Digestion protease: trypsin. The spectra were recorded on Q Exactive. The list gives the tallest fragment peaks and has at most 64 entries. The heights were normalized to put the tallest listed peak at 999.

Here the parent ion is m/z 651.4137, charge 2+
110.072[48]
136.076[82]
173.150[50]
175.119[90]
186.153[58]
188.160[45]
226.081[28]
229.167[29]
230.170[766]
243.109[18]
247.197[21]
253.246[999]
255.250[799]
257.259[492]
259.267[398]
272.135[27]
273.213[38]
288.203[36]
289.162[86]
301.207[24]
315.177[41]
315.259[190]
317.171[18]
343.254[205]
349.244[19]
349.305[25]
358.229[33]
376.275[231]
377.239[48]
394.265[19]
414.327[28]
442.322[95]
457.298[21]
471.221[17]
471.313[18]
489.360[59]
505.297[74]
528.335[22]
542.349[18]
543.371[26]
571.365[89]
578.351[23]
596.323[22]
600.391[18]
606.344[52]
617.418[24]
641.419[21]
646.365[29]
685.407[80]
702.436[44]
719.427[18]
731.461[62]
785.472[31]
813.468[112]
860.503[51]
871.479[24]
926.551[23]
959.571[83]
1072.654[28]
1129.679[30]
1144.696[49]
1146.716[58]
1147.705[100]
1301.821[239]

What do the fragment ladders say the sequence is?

The precursor m/z of 651.4137 at charge 2+ translates to a neutral mass of 1300.813 Da.

Starting from water plus a proton (19.018), the y series reads from the C-terminus:
y1 376.275: +357.257 = K(+229.16)
y2 489.360: +113.085 = L/I
y3 617.418: +128.058 = Q
y4 731.461: +114.043 = N
y5 860.503: +129.042 = E
y6 959.571: +99.068 = V
Intact peptide (MH+) less the final y ion: 342.25 = L/I with the terminal +229.16

Stepping through the b ions from the N-terminus, beginning from a proton (1.007):
b1 343.254: +342.247 = L/I with the terminal +229.16
b2 442.322: +99.068 = V
b3 571.365: +129.043 = E
b4 685.407: +114.042 = N
b5 813.468: +128.061 = Q
b6 926.551: +113.083 = L/I
Taking water and the last b ion from MH+ leaves 357.26 = K(+229.16)

The matched sequence, (+229.16)-IVENQIK(+229.16), has a theoretical mass of 1300.812 Da. The mass differences alone cannot distinguish L from I.

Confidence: confident
Assigned peaks:
230.17,cleaved tag
1301.82,p
376.28,y(1)
343.25,b(1)
315.26,a(1)
813.47,b(5)
442.32,b(2)
571.37,b(3)
959.57,y(6)
685.41,b(4)
731.46,y(4)
489.36,y(2)
860.50,y(5)
785.47,a(5)
414.33,a(2)
543.37,a(3)
617.42,y(3)
926.55,b(6)
600.39,y(3)-NH3
471.22,int(VENQ)